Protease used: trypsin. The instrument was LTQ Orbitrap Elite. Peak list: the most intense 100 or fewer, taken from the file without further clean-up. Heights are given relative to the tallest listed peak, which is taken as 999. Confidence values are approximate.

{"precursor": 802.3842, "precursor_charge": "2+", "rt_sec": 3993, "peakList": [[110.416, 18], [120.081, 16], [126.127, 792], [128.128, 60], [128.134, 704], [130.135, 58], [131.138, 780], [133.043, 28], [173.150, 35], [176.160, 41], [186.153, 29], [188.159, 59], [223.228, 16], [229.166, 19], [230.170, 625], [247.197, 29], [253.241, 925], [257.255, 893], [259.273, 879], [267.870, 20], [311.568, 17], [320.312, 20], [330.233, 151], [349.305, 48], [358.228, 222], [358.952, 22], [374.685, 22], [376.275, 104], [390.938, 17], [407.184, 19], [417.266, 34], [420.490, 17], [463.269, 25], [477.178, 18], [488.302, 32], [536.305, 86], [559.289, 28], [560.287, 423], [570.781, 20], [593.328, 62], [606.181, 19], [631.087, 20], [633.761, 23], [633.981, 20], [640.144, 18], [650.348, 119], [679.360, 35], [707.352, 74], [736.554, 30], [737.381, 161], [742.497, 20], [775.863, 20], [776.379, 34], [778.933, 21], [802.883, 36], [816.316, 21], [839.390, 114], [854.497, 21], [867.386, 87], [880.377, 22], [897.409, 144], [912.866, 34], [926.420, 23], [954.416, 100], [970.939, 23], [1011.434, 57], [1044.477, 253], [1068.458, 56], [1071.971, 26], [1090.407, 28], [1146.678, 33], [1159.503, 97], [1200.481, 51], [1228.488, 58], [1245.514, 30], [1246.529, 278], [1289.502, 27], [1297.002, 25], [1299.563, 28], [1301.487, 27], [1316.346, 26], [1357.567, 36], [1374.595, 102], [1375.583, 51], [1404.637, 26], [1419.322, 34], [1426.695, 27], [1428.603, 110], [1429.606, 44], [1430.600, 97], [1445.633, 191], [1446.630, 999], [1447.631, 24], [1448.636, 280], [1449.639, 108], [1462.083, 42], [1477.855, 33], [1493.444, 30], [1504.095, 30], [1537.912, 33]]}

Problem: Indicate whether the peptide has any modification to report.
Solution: Yes, specifically a TMT 6/10/11-plex tag on the N-terminus, carbamidomethylation on C5, carbamidomethylation on C9 and a TMT 6/10/11-plex tag on K10.

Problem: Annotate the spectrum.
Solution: y1 +K[TMT6plex] = 376.28 | y2 +C[Carbamidomethyl] = 536.31 | y3 +G = 593.33 | y4 +G = 650.35 | y5 +S = 737.38 | y6 +C[Carbamidomethyl] = 897.41 | y7 +F = 1044.48 | y8 +D = 1159.50 | y9 +S = 1246.53 | b1 +[TMT6plex]-Q = 358.23 | b3 +SD = 560.29 | b4 +F = 707.35 | b5 +C[Carbamidomethyl] = 867.39 | b6 +S = 954.42 | b7 +G = 1011.43 | b8 +G = 1068.46 | b9 +C[Carbamidomethyl] = 1228.49 | y6-NH3 = 880.38 | a1 = 330.23 | a2 = 417.27 | a4 = 679.36 | a5 = 839.39 | a6 = 926.42 | Imm-F = 120.08 | Imm-C(cam) = 133.04 | tag ion = 230.17 | reporter = 126.13 | reporter = 128.13 | reporter = 128.13 | reporter = 130.14 | reporter = 131.14

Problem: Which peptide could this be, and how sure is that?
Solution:
#1 [TMT6plex]-QSDFC[Carbamidomethyl]SGGC[Carbamidomethyl]K[TMT6plex] (99%)